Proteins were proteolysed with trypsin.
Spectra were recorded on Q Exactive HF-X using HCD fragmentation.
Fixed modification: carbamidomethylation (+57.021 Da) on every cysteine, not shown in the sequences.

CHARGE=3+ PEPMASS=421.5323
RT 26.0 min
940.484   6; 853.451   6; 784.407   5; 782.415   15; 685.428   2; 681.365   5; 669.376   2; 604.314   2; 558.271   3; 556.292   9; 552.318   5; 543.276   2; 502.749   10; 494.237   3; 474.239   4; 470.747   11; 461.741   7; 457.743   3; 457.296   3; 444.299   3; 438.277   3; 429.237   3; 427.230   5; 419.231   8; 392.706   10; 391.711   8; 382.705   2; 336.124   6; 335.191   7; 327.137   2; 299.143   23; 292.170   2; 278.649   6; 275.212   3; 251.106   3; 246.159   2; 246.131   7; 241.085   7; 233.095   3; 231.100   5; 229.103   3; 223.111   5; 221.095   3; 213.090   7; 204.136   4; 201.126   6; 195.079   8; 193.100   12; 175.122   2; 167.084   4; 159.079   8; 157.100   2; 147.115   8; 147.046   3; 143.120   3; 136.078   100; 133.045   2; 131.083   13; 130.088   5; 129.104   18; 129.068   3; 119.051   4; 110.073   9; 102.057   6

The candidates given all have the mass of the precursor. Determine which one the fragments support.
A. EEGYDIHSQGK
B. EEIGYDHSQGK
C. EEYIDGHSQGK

A; EEGYDIHSQGK. How many b and y ions match? 11 for A, 6 for B and 6 for C.

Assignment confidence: 0.99
What each peak is:
- a1, 102.06
- imm(H), 110.07
- y1-H2O, 129.10
- y1-NH3, 130.09
- imm(Y), 136.08
- y1, 147.12
- GY-CO internal, 193.10
- y2, 204.14
- GY internal, 221.10
- a2, 231.10
- b2-H2O, 241.09
- y5^2, 278.65
- y6^2, 335.19
- GYD internal, 336.12
- y7^2, 392.71
- y4, 419.23
- y8^2, 474.24
- y9-NH3^2, 494.24
- y9^2, 502.75
- y5, 556.29
- y10-H2O^2, 558.27
- y6, 669.38
- y7, 784.41